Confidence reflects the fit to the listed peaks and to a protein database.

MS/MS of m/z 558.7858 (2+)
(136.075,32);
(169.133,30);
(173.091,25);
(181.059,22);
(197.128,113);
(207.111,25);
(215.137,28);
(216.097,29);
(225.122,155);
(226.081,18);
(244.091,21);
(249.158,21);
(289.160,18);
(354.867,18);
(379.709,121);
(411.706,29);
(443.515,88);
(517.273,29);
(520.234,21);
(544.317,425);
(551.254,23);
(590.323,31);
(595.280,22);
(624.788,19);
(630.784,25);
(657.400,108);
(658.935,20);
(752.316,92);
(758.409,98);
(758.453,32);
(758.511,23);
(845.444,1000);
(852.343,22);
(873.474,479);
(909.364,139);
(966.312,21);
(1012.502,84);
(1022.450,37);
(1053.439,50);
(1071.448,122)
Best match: NEDTIAQGIR 90%
Calculated mass: 1115.5571 Da; Mass error: -0.0 ppm; Bonds covered: 4 of 9; Precursor neutral mass: 1115.557 Da
Fragment assignments:
(136.075,32) <n/a>;
(169.133,30) <n/a>;
(173.091,25) <n/a>;
(181.059,22) <n/a>;
(197.128,113) <n/a>;
(207.111,25) <n/a>;
(215.137,28) <n/a>;
(216.097,29) <a2>;
(225.122,155) <n/a>;
(226.081,18) <b2-H2O>;
(244.091,21) <b2>;
(249.158,21) <n/a>;
(289.160,18) <n/a>;
(354.867,18) <n/a>;
(379.709,121) <n/a>;
(411.706,29) <n/a>;
(443.515,88) <n/a>;
(517.273,29) <n/a>;
(520.234,21) <n/a>;
(544.317,425) <y5>;
(551.254,23) <n/a>;
(590.323,31) <n/a>;
(595.280,22) <n/a>;
(624.788,19) <n/a>;
(630.784,25) <n/a>;
(657.400,108) <y6>;
(658.935,20) <n/a>;
(752.316,92) <n/a>;
(758.409,98) <n/a>;
(758.453,32) <y7>;
(758.511,23) <n/a>;
(845.444,1000) <n/a>;
(852.343,22) <n/a>;
(873.474,479) <y8>;
(909.364,139) <n/a>;
(966.312,21) <n/a>;
(1012.502,84) <n/a>;
(1022.450,37) <n/a>;
(1053.439,50) <n/a>;
(1071.448,122) <n/a>

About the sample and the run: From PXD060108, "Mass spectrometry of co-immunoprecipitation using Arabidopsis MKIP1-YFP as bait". Sample from Arabidopsis thaliana. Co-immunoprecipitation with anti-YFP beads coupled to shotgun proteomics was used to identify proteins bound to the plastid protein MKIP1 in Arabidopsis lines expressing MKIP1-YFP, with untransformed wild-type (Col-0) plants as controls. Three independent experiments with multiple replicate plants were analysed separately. Recorded for this sample: strain: Col-0; extract: anti-YFP co-immunoprecipitate. Digestion of the proteins employed trypsin. Instrument | Q Exactive. Charge deconvolution was applied to those fragments whose charge was readable.